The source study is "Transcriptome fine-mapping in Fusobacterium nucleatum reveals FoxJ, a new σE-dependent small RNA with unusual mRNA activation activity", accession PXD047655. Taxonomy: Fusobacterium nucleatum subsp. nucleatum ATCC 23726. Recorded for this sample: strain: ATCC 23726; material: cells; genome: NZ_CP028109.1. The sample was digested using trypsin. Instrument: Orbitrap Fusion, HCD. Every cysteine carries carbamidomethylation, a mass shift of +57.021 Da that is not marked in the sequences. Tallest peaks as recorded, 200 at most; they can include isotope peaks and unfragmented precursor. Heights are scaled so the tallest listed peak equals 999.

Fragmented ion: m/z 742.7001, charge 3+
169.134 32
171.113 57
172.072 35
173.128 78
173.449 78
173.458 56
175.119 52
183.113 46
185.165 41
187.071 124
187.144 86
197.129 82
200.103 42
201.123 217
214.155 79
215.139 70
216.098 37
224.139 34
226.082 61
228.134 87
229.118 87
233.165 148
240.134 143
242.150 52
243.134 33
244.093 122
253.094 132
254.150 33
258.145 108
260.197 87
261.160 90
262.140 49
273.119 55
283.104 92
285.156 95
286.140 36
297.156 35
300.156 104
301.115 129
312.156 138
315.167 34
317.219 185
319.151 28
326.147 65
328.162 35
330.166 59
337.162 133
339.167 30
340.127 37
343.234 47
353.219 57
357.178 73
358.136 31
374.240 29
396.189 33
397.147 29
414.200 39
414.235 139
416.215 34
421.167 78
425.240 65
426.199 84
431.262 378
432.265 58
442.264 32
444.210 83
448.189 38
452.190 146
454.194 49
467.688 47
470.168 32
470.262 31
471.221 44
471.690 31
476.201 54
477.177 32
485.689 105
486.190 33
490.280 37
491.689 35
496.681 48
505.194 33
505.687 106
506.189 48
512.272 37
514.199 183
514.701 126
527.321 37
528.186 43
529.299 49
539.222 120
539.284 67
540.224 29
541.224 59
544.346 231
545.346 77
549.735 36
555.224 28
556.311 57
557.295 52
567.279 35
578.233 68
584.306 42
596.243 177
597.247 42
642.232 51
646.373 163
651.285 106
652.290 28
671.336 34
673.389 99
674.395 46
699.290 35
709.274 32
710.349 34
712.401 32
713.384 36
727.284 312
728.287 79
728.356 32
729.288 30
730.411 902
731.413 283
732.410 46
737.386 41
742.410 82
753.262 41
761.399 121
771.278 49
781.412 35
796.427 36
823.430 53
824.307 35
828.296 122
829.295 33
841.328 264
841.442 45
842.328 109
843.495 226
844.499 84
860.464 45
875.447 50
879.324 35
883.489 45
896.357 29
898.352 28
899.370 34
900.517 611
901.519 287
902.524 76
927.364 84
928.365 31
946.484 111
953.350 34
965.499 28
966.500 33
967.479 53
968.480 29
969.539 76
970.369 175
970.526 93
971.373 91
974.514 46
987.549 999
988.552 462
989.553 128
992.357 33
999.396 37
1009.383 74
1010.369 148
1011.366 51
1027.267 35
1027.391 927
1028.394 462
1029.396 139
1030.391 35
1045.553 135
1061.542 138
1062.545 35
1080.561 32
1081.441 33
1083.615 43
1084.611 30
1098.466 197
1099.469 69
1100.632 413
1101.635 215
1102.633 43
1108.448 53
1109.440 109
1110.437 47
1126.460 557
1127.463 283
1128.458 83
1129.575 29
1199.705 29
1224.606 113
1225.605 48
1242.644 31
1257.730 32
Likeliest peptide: AQHDSGMNEGVISGLGEINGLK
How sure: 35%
Lower-ranked matches: AQHDSGMNEGVISGIGELNGIK, 30%; AQHDSGMNEGVISGIGEINGLK, 30%
The sequence fits with Ile and with Leu.
What each peak is for the leading candidate: 260.197 is y2, 317.219 is y3, 431.262 is y4, 544.346 is y5, 673.389 is y6, 730.411 is y7, 843.495 is y8, 900.517 is y9, 987.549 is y10, 1100.632 is y11, 1199.705 is y12, 200.103 is b2, 337.162 is b3, 452.190 is b4, 539.222 is b5, 596.243 is b6, 727.284 is b7, 841.328 is b8, 421.167 is b8^2+, 970.369 is b9, 485.689 is b9^2+, 1027.391 is b10, 514.199 is b10^2+, 1126.460 is b11, 414.235 is y4-NH3, 527.321 is y5-NH3, 712.401 is y7-H2O, 713.384 is y7-NH3, 883.489 is y9-NH3, 969.539 is y10-H2O, 970.526 is y10-NH3, 1083.615 is y11-NH3, 319.151 is b3-H2O, 578.233 is b6-H2O, 709.274 is b7-H2O, 824.307 is b8-NH3, 953.350 is b9-NH3, 477.177 is b9-NH3^2+, 1009.383 is b10-H2O, 1010.369 is b10-NH3, 505.194 is b10-H2O^2+, 505.687 is b10-NH3^2+, 1108.448 is b11-H2O, 1109.440 is b11-NH3, 555.224 is b11-NH3^2+, 699.290 is a7, 999.396 is a10, 1098.466 is a11, 171.113 is internal GL, 172.072 is internal NG, 173.128 is internal IS-CO, 183.113 is internal IS-H2O, 187.071 is internal EG, 201.123 is internal IS, 215.139 is internal EI-CO, 216.098 is internal NE-CO, 226.082 is internal NE-H2O, 228.134 is internal IN, 240.134 is internal ISG-H2O, 243.134 is internal EI, 244.093 is internal NE, 253.094 is internal HD, 258.145 is internal ISG, 283.104 is internal NEG-H2O, 285.156 is internal ING, 286.140 is internal EGV, 300.156 is internal LGE, 301.115 is internal NEG, 315.167 is internal SGLG, 339.167 is internal EIN-H2O, 340.127 is internal HDS, 357.178 is internal EIN, 397.147 is internal HDSG, 414.200 is internal GEIN, 432.265 is y4 13C, 486.190 is b9^2+ 13C, 506.189 is b10-NH3^2+ 13C, 514.701 is b10^2+ 13C, 540.224 is b5 13C, 545.346 is y5 13C, 597.247 is b6 13C, 674.395 is y6 13C, 728.287 is b7 13C, 729.288 is b7 13C2, 731.413 is y7 13C, 732.410 is y7 13C2, 842.328 is b8 13C, 844.499 is y8 13C, 901.519 is y9 13C, 902.524 is y9 13C2, 971.373 is b9 13C, 988.552 is y10 13C, 989.553 is y10 13C2, 1011.366 is b10-NH3 13C, 1028.394 is b10 13C, 1029.396 is b10 13C2, 1030.391 is b10 13C3, 1084.611 is y11-NH3 13C, 1099.469 is a11 13C, 1101.635 is y11 13C, 1102.633 is y11 13C2, 1110.437 is b11-NH3 13C, 1127.463 is b11 13C, 1128.458 is b11 13C2